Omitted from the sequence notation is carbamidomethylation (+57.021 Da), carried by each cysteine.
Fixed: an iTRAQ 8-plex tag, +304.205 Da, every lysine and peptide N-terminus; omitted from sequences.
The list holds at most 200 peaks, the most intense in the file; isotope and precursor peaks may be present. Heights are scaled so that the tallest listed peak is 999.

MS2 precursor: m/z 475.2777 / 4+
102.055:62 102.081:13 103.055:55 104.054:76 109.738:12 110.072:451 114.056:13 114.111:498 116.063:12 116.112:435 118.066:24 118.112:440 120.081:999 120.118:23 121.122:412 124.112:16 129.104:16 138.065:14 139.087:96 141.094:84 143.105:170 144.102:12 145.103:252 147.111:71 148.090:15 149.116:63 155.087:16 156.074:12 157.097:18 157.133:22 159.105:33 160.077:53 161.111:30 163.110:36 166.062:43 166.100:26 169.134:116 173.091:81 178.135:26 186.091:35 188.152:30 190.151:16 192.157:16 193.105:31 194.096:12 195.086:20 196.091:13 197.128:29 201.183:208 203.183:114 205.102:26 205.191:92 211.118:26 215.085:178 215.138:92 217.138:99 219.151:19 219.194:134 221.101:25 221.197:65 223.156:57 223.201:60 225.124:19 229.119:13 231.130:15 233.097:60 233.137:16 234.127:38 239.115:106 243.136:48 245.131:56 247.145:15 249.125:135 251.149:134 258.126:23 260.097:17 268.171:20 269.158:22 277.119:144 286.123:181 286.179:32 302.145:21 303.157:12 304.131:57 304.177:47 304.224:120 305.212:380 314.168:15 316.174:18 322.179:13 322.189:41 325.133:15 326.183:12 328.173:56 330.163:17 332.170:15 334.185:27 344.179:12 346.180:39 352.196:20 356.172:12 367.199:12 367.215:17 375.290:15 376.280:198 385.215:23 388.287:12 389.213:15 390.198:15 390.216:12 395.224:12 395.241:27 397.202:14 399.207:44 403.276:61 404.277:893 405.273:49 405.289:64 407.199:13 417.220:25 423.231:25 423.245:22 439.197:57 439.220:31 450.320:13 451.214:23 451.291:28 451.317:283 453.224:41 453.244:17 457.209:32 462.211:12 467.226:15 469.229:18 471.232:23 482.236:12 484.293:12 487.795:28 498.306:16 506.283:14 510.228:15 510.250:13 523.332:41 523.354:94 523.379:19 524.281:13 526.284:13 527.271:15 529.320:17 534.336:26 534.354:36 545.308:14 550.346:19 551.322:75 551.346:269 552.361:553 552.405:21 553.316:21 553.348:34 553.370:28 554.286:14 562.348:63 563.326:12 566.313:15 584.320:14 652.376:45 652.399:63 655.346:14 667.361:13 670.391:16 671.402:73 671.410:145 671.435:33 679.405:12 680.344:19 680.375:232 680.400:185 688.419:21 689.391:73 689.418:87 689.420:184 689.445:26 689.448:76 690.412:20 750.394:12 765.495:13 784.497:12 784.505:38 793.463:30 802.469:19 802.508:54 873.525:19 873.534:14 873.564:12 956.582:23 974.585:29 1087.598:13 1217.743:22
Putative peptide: VFELMTALHTK
Confidence in the match: confident, 99%
Mods: only the fixed ones; Formula: C73[13C]14H144N20[15N]2O22S; Calculated monoisotopic mass: 1897.0957 Da; Error: -7.3 ppm; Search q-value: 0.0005; Protein match: Proteasome activator complex subunit 1 (PSME1, A0ABI7ZZE2); Residues: 156-166; Species: Felis catus
Annotation: 404.277 b1 | 552.361 y2 | 114.111 tag reporter | 110.072 immonium H | 118.112 tag reporter | 116.112 tag reporter | 121.122 tag reporter | 305.212 intact tag | 451.317 y1 | 551.346 b2 | 376.280 a1 | 680.400 b3 | 689.420 y3 | 671.410 y3-H2O | 523.354 a2 | 104.054 immonium M | 652.399 a3 | 102.055 immonium E | 304.131 int MTA | 802.508 y4 | 346.180 int LMT | 784.505 y4-H2O | 534.354 y2-H2O | 793.463 b4 | 974.585 y6 | 487.795 y6²⁺ | 334.185 int LHT-H2O | 423.231 int TALH | 120.118 tag reporter | 956.582 y6-H2O | 553.316 y7²⁺ | 352.196 int LHT | 268.171 y4³⁺ | 390.198 int FEL | 873.534 y5 | 1087.598 y7-H2O

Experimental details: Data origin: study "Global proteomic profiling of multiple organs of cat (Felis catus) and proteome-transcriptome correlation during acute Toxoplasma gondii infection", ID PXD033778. In terms of species, the sample is from Felis catus. Experimental condition: time: 7 days post-infection. Digested with trypsin. Instrument: TripleTOF 5600.